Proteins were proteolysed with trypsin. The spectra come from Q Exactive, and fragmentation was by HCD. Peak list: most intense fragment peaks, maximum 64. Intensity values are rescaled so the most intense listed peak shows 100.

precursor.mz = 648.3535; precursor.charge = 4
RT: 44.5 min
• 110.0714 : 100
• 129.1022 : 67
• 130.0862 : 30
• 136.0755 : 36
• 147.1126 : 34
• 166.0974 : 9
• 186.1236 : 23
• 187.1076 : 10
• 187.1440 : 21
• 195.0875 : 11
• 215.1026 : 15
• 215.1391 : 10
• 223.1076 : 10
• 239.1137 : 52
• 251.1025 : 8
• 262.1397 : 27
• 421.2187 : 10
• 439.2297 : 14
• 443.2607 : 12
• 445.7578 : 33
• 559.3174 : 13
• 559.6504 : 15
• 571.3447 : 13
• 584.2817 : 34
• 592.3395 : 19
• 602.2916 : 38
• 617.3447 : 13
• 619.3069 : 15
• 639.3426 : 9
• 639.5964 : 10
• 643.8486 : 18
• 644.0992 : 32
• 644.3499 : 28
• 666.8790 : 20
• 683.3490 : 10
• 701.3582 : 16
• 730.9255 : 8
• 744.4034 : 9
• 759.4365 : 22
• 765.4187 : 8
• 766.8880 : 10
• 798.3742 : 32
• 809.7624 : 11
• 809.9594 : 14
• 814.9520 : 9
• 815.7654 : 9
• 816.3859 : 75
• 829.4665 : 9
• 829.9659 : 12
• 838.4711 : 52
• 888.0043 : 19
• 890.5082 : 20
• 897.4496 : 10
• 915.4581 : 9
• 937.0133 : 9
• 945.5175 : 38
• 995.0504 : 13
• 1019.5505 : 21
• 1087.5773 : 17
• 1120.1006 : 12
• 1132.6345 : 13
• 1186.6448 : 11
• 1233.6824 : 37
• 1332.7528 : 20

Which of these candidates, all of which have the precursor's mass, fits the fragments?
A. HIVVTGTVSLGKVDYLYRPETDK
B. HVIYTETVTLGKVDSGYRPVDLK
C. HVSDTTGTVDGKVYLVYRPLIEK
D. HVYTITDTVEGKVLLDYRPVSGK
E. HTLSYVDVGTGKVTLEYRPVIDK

Best fit: E
Matching b and y ions: 2 for A, 4 for B, 1 for C, 1 for D and 27 for E.

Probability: 0.99
Peak annotations: 147.1126 = y_1 | 262.1397 = y_2 | 571.3447 = y_5 | 890.5082 = y_7 | 445.7578 = y_7++ | 1019.5505 = y_8 | 1132.6345 = y_9 | 1233.6824 = y_10 | 617.3447 = y_10++ | 1332.7528 = y_11 | 666.8790 = y_11++ | 730.9255 = y_12++ | 759.4365 = y_13++ | 809.9594 = y_14++ | 838.4711 = y_15++ | 559.3174 = y_15+++ | 888.0043 = y_16++ | 592.3395 = y_16+++ | 945.5175 = y_17++ | 995.0504 = y_18++ | 1120.1006 = y_20++ | 239.1137 = b_2 | 439.2297 = b_4 | 602.2916 = b_5 | 701.3582 = b_6 | 816.3859 = b_7 | 915.4581 = b_8 | 129.1022 = y_1-H2O | 130.0862 = y_1-NH3 | 829.4665 = y_15-H2O++ | 829.9659 = y_15-NH3++ | 937.0133 = y_17-NH3++ | 421.2187 = b_4-H2O | 584.2817 = b_5-H2O | 683.3490 = b_6-H2O | 798.3742 = b_7-H2O | 897.4496 = b_8-H2O | 643.8486 = parent-H2O++++ | 644.0992 = parent-NH3++++ | 186.1236 = internal-GK | 187.1076 = internal-VD-CO | 187.1440 = internal-TL-CO | 215.1026 = internal-VD | 215.1391 = internal-TL | 223.1076 = internal-SY-CO | 251.1025 = internal-SY | 110.0714 = H immonium | 136.0755 = Y immonium | 559.6504 = y_15+++ isotope | 644.3499 = parent-NH3++++ isotope